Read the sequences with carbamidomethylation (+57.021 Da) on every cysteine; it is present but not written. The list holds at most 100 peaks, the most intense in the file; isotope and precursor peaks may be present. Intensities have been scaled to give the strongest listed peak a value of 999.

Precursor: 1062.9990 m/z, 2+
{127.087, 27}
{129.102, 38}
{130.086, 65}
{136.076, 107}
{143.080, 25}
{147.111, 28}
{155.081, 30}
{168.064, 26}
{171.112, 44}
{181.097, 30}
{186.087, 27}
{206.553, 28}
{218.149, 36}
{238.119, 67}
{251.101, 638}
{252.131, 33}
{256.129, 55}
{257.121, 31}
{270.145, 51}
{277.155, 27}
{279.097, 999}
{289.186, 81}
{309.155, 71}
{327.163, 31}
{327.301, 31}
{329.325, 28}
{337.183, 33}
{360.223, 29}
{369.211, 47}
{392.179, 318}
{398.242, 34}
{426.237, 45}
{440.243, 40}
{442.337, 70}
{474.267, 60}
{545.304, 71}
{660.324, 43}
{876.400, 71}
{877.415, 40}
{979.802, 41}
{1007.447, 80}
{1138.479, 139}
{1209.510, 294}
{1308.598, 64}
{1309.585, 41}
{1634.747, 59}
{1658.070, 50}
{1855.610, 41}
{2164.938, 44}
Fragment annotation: [(147.11, "y1"), (218.15, "y2"), (289.19, "y3"), (360.22, "y4"), (474.27, "y5"), (545.30, "y6"), (660.32, "y7"), (876.40, "y9"), (1007.45, "y10"), (1138.48, "y11"), (1209.51, "y12"), (1308.60, "y13"), (1634.75, "y17"), (279.10, "b2"), (392.18, "b3"), (129.10, "y1-H2O"), (130.09, "y1-NH3"), (251.10, "a2"), (127.09, "GP-CO internal"), (143.08, "AA internal"), (155.08, "GP internal"), (171.11, "AV internal"), (186.09, "AN internal"), (238.12, "GPT-H2O internal"), (252.13, "PTA-H2O internal"), (256.13, "GPT internal"), (270.15, "PTA internal"), (277.16, "YL internal"), (327.16, "GPTA internal"), (369.21, "PTAV internal"), (136.08, "immonium Y")]
Possible identities: {"DYLVGPTAVAMMSEDANAAAK": "99%"}
Calculated mass: 2123.9867 Da; Mass error: -1.5 ppm; Bonds covered: 15 of 20; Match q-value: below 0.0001; Source protein: Large ribosomal subunit protein uL10 (rplJ, A0AA87NLT9); Protein positions: 77-97; Observed mass: 2123.983 Da

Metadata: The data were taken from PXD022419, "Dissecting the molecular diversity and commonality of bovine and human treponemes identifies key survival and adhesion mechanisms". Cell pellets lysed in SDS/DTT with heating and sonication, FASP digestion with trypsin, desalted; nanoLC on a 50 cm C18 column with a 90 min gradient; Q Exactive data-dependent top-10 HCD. Sample conditions: material: cell pellet. Protein cleavage by trypsin. The instrument was Q Exactive.